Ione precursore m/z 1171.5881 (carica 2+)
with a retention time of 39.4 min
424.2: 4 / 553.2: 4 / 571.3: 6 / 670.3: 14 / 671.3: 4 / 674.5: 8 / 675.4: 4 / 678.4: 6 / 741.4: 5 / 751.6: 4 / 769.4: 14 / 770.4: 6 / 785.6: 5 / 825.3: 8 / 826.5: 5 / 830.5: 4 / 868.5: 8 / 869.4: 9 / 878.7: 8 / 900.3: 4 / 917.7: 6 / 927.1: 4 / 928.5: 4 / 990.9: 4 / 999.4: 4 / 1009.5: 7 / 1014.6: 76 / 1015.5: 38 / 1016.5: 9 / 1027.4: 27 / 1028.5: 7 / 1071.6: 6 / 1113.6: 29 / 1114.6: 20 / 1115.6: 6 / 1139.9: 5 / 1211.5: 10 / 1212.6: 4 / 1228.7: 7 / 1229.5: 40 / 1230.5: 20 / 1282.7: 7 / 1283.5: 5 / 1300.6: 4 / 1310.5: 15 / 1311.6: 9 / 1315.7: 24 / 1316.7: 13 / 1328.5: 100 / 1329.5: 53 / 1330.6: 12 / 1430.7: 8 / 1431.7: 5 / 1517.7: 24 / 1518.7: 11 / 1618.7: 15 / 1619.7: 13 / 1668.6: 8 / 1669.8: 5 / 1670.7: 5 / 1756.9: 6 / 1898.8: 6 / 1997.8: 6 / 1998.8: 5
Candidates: {"VTTVAS(fo)HTSDSDVPSGVTEVVVK": "55%", "VTT(fo)VASHTSDSDVPSGVTEVVVK": "20%"}
Observed mass: 2341.162 Da
Annotation (best match):
424.2: 4 [n/a] / 553.2: 4 [n/a] / 571.3: 6 [n/a] / 670.3: 14 [n/a] / 671.3: 4 [n/a] / 674.5: 8 [y6] / 675.4: 4 [y6 isotope] / 678.4: 6 [n/a] / 741.4: 5 [n/a] / 751.6: 4 [n/a] / 769.4: 14 [n/a] / 770.4: 6 [n/a] / 785.6: 5 [n/a] / 825.3: 8 [b8] / 826.5: 5 [n/a] / 830.5: 4 [y8] / 868.5: 8 [n/a] / 869.4: 9 [y17-H2O++] / 878.7: 8 [n/a] / 900.3: 4 [n/a] / 917.7: 6 [y9] / 927.1: 4 [y18-H2O++] / 928.5: 4 [n/a] / 990.9: 4 [n/a] / 999.4: 4 [a10] / 1009.5: 7 [b10-H2O] / 1014.6: 76 [y10] / 1015.5: 38 [y10 isotope] / 1016.5: 9 [n/a] / 1027.4: 27 [b10] / 1028.5: 7 [b10 isotope] / 1071.6: 6 [y21++] / 1113.6: 29 [y11] / 1114.6: 20 [y11 isotope] / 1115.6: 6 [n/a] / 1139.9: 5 [n/a] / 1211.5: 10 [b12-H2O] / 1212.6: 4 [b12-H2O isotope] / 1228.7: 7 [y12] / 1229.5: 40 [b12] / 1230.5: 20 [b12 isotope] / 1282.7: 7 [n/a] / 1283.5: 5 [n/a] / 1300.6: 4 [a13] / 1310.5: 15 [b13-H2O] / 1311.6: 9 [b13-H2O isotope] / 1315.7: 24 [y13] / 1316.7: 13 [y13 isotope] / 1328.5: 100 [b13] / 1329.5: 53 [b13 isotope] / 1330.6: 12 [n/a] / 1430.7: 8 [y14] / 1431.7: 5 [y14 isotope] / 1517.7: 24 [y15] / 1518.7: 11 [y15 isotope] / 1618.7: 15 [y16] / 1619.7: 13 [y16 isotope] / 1668.6: 8 [b17] / 1669.8: 5 [b17 isotope] / 1670.7: 5 [n/a] / 1756.9: 6 [n/a] / 1898.8: 6 [b19] / 1997.8: 6 [b20] / 1998.8: 5 [b20 isotope]

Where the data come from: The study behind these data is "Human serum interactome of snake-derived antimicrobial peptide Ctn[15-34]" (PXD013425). Sample species: Homo sapiens. Digestion of the proteins employed trypsin. Measured on LTQ Orbitrap Velos (CID). Fragment masses are of low resolution, good to about 0.5 m/z.